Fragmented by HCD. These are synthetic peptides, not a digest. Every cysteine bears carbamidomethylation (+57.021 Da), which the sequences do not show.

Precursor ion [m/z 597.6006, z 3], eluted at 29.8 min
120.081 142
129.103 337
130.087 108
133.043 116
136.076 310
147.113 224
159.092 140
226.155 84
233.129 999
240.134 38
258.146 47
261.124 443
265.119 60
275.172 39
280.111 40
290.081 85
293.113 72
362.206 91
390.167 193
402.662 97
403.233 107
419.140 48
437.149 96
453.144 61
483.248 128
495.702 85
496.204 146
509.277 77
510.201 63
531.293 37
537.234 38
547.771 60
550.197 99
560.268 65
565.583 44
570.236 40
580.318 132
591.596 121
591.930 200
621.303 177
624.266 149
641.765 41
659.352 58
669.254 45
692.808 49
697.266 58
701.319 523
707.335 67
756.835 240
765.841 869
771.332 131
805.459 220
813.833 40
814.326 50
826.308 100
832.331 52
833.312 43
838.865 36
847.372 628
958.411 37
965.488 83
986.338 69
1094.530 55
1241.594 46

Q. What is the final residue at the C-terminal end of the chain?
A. That is lysine (K).

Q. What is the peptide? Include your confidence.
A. PYECFECPKAFSQK - firm, 99%

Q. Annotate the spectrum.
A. {"147.113": "y1", "275.172": "y2", "362.206": "y3", "509.277": "y4", "805.459": "y7", "403.233": "y7^2+", "965.488": "y8", "483.248": "y8^2+", "1094.530": "y9", "547.771": "y9^2+", "1241.594": "y10", "621.303": "y10^2+", "701.319": "y11^2+", "765.841": "y12^2+", "847.372": "y13^2+", "261.124": "b2", "390.167": "b3", "550.197": "b4", "697.266": "b5", "826.308": "b6", "986.338": "b7", "641.765": "b10^2+", "129.103": "y1-H2O", "130.087": "y1-NH3", "258.146": "y2-NH3", "692.808": "y11-NH3^2+", "756.835": "y12-H2O^2+", "838.865": "y13-NH3^2+", "813.833": "b13-H2O^2+", "814.326": "b13-NH3^2+", "233.129": "a2", "591.596": "prec-H2O^3+", "591.930": "prec-NH3^3+", "226.155": "int PK", "265.119": "int YE-CO", "290.081": "int EC", "293.113": "int YE", "419.140": "int ECF-H2O", "437.149": "int ECF", "453.144": "int YEC", "531.293": "int PKAFS", "659.352": "int PKAFSQ", "120.081": "imm(F)", "133.043": "imm(C(cam))", "136.076": "imm(Y)"}

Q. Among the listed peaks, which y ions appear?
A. y1, y2, y3, y4, y7, y8, y9, y10, y11, y12 and y13.

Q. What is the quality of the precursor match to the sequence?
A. Expected m/z 597.6007; deviation -0.2 ppm.

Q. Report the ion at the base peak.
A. m/z 233.129, ion a2, the first 2 residues (PY), charge 1+, minus CO.

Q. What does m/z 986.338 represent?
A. The peak at m/z 986.338 is the ion b7, which here means the first 7 residues (PYECFEC), charge 1+.